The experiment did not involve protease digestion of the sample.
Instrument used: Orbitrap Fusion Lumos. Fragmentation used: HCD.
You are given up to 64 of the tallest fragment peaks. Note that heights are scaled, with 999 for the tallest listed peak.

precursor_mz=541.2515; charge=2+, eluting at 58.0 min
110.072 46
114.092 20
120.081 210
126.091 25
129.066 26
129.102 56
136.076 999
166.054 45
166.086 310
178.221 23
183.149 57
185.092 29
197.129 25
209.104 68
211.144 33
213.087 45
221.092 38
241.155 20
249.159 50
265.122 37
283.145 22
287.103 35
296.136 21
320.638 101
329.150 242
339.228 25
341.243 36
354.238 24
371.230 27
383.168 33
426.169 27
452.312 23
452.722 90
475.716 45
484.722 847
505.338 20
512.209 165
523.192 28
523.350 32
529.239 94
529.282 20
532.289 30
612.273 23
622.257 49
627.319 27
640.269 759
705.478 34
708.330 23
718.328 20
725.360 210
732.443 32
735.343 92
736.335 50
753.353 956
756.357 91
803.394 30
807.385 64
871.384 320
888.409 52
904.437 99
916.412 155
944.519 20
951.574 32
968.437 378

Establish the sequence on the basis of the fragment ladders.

Precursor m/z 541.2515, charge 2+, neutral mass 1080.488 Da.

b series, read from the N-terminus, starting from a proton (1.007):
b2 209.104: +208.097 = a gap that fits A + H (order open)
b3 296.136: +87.032 = S
b4 383.168: +87.032 = S
b5 512.209: +129.041 = E
b6 640.269: +128.060 = Q
b7 753.353: +113.084 = L/I
b8 916.412: +163.059 = Y
How far from the last b ion to MH+ minus water? 147.07 = F

Partial sequence: [gap 208.097]SSEQLYF. L stands for leucine or isoleucine, which have the same mass.

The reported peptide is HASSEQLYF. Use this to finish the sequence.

- HA: calculated 208.096, observed 208.097
The peptide's calculated mass is 1080.488 Da.

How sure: 99%
Peak annotations: 110.072 [imm(H)]; 120.081 [imm(F)]; 136.076 [imm(Y)]; 166.086 [y_1]; 209.104 [b_2]; 296.136 [b_3]; 320.638 [b_6^2+]; 329.150 [y_2]; 383.168 [b_4]; 512.209 [b_5]; 612.273 [a_6]; 622.257 [b_6-18]; 640.269 [b_6]; 725.360 [a_7]; 735.343 [b_7-18]; 753.353 [b_7]; 916.412 [b_8]